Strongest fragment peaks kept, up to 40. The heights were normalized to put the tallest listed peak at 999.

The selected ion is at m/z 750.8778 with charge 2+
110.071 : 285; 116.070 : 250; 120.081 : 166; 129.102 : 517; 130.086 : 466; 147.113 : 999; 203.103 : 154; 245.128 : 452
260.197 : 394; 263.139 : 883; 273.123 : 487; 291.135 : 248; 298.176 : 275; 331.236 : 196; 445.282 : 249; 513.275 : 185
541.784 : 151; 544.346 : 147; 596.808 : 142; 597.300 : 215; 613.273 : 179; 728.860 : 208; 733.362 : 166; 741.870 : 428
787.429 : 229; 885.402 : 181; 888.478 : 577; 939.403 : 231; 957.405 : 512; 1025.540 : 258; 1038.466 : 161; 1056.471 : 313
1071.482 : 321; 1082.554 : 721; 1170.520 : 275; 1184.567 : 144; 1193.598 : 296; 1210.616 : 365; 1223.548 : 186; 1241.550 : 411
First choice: [+42.0106]-TFQGHTNEVNAIK
Posterior probability: 0.85
Also possible: other, 0.15
Modified residues: acetylation on the N-terminus
Calculated monoisotopic mass: 1499.7369 Da
Cleavages seen: 10 of 12
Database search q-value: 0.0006
Explained peaks:
  110.071 H immonium
  116.070 a1
  120.081 F immonium
  129.102 y1-H2O
  130.086 y1-NH3
  147.113 y1
  260.197 y2
  263.139 a2
  273.123 b2-H2O
  291.135 b2
  331.236 y3
  445.282 y4
  513.275 y9++
  541.784 y10++
  544.346 y5
  596.808 y11-H2O++
  597.300 y11-NH3++
  613.273 b5
  741.870 p-H2O++
  787.429 y7
  888.478 y8
  939.403 b8-H2O
  957.405 b8
  1025.540 y9
  1038.466 b9-H2O
  1056.471 b9
  1082.554 y10
  1170.520 b10
  1193.598 y11-NH3
  1210.616 y11
  1223.548 b11-H2O
  1241.550 b11

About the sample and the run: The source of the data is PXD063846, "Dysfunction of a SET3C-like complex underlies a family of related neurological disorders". Organism: Mus musculus. Protease used: trypsin. The fragments were produced by HCD.